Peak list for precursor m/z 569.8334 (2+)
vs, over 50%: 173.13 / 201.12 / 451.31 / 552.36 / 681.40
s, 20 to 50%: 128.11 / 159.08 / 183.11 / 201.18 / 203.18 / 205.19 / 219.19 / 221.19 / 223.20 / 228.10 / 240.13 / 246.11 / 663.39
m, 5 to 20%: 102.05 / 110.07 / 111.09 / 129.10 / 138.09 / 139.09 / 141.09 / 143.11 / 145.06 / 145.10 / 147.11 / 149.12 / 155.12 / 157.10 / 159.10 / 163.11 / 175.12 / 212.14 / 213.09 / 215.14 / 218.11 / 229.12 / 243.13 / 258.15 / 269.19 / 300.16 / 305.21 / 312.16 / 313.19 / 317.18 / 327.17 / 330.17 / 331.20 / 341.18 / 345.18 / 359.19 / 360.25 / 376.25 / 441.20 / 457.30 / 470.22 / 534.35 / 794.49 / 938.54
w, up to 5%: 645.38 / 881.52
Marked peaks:
* 102.05 = immonium E
* 145.06 = int GS
* 159.08 = int TG
* 173.13 = a2
* 183.11 = b2-18
* 201.12 = b2
* 215.14 = int LE-28
* 228.10 = int TGS-18
* 240.13 = b3-18
* 243.13 = int LE
* 246.11 = int TGS
* 258.15 = b3
* 317.18 = a4
* 327.17 = b4-18
* 345.18 = b4
* 451.31 = y1
* 534.35 = y2-18
* 552.36 = y2
* 663.39 = y3-18
* 681.40 = y3
* 794.49 = y4
* 881.52 = y5
* 938.54 = y6
Putative IDs:
- VTGSLETK[iTRAQ8plex] [firm]
Molecular formula: C42[13C]7H87N12[15N]O17 | Error: -2.2 ppm | Matched intensity: 56% | Observed mass: 1137.652 Da | Order taken from the database: V1-T2

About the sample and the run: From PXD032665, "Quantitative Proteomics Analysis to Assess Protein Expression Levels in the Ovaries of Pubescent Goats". Species of origin: Capra hircus. Sample conditions: strain: Anhui white goat; material: ovary; itraq mix: prepubertal and pubertal ovaries. Digestion enzyme: trypsin. Which instrument? Q Exactive HF.